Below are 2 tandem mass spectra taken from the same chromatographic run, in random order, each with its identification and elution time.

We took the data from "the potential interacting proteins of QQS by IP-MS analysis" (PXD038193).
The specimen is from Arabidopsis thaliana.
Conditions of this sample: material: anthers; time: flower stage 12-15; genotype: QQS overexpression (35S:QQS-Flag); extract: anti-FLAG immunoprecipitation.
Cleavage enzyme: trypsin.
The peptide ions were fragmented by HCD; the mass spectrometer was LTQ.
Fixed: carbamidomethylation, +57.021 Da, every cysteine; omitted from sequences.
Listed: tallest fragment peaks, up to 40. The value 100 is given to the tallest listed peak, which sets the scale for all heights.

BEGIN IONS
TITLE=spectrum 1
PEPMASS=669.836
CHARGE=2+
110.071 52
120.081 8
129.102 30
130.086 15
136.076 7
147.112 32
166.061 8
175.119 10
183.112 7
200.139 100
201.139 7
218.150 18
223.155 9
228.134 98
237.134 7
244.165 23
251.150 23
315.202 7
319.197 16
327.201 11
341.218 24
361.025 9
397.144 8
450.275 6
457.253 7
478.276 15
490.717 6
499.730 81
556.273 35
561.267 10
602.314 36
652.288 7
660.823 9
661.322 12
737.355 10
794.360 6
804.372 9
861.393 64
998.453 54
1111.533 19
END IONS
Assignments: a2 = 200.139, b2 = 228.134, y10^2+ = 499.730, y9 = 861.393, y10 = 998.453, immonium H = 110.071, y6 = 602.314, y11^2+ = 556.273, y1 = 147.112, y1-H2O = 129.102, b3 = 341.218, internal-IH = 251.150, y11 = 1111.533, y2 = 218.150, y3 = 319.197, b4 = 478.276, y1-NH3 = 130.086, prec-NH3^2+ = 661.322, b7 = 737.355, b11^2+ = 561.267, internal-IH-CO = 223.155, y8 = 804.372, internal-HGSD = 397.144
Peptide call: NIIHGSDGPETAK
Estimated confidence: 99%
Alternative assignments: n/a
RT: 9.4 min

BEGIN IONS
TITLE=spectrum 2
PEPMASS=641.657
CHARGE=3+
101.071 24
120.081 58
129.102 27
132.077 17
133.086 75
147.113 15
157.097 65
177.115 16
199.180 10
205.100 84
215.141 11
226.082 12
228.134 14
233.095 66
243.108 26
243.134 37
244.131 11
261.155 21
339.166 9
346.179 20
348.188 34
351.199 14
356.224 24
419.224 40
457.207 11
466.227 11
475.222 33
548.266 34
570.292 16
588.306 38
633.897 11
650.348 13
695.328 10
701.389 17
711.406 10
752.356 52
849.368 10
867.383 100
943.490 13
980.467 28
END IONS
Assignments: y8 = 867.383, a2 = 205.100, b2 = 233.095, immonium F = 120.081, y7 = 752.356, y4 = 419.224, b5 = 588.306, internal-LE = 243.134, y3 = 348.188, y5 = 548.266, b4 = 475.222, y9 = 980.467, y1-H2O = 129.102, internal-NQ = 243.108, immonium Q = 101.071, y2 = 261.155, b3 = 346.179, b6 = 701.389, b5-H2O = 570.292, y1 = 147.113, internal-LN = 228.134, b8 = 943.490, y2-NH3 = 244.131, b4-H2O = 457.207, y6 = 695.328, y8-H2O = 849.368, y6-H2O^2+ = 339.166
Peptide call: TMLELLNQLDGFEASNK
Estimated confidence: 99%
Alternative assignments: n/a
RT: 54.1 min